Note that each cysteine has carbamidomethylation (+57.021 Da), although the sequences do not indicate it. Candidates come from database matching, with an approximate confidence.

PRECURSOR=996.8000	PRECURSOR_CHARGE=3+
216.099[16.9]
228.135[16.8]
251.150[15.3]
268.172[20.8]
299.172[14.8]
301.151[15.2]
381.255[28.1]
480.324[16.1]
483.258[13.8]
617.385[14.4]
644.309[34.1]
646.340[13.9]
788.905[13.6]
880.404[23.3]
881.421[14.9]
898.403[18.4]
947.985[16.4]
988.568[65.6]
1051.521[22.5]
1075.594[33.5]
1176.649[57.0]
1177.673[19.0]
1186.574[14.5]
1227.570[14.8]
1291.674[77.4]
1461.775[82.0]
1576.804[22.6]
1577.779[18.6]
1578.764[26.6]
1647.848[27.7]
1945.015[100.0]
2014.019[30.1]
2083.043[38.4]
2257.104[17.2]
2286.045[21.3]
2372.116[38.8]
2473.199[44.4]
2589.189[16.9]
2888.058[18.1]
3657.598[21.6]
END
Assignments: none
Top hit: not identified

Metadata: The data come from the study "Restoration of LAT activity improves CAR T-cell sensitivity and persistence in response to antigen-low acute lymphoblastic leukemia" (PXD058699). Sample: Homo sapiens. For digestion, trypsin was used. Acquisition instrument: Q Exactive HF-X. The software merged each recognised isotope cluster into one peak at charge 1.